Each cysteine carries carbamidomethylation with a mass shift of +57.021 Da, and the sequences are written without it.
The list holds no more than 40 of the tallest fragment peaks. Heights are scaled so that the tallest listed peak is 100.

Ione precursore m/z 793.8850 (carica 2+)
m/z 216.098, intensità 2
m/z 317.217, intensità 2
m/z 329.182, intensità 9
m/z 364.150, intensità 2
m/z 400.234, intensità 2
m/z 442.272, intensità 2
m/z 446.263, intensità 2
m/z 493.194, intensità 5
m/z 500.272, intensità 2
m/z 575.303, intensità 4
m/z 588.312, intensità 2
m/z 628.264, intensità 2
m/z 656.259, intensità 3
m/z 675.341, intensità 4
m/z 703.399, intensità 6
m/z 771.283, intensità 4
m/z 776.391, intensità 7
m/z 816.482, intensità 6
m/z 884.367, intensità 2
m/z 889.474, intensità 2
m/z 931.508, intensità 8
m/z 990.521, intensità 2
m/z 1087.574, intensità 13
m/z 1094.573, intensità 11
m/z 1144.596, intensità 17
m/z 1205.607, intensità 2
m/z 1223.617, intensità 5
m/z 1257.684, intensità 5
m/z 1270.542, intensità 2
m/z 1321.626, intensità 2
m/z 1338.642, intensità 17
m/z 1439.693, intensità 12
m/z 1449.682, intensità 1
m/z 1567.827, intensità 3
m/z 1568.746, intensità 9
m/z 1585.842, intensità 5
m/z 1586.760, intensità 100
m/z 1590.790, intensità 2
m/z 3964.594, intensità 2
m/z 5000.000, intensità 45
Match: FTDEYDLKEELGK (prob. 99%)
Formula: C71H107N15O26
Calculated monoisotopic mass: 1585.7512 Da
Precursor error: +2.7 ppm
Precursor neutral mass: 1585.755 Da
Residues whose order the peaks leave open: L11-K13
What each peak is: [(317.217, "y3"), (446.263, "y4"), (575.303, "y5"), (703.399, "y6"), (816.482, "y7"), (931.508, "y8"), (1094.573, "y9"), (1223.617, "y10"), (1338.642, "y11"), (1439.693, "y12"), (364.150, "b3"), (493.194, "b4"), (656.259, "b5"), (771.283, "b6"), (884.367, "b7"), (1270.542, "b10"), (400.234, "y7-NH3++"), (1205.607, "y10-H2O"), (1321.626, "y11-NH3"), (628.264, "a5"), (1586.760, "precursor"), (500.272, "internal LKEE")]

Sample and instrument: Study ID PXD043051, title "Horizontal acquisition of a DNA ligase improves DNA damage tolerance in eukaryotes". Source species: Adineta vaga. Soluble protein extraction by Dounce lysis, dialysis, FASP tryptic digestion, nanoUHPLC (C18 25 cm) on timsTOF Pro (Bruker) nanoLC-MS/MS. Sample details: material: whole animal soluble protein extract. Protease for the digest: trypsin. Acquired on timsTOF Pro.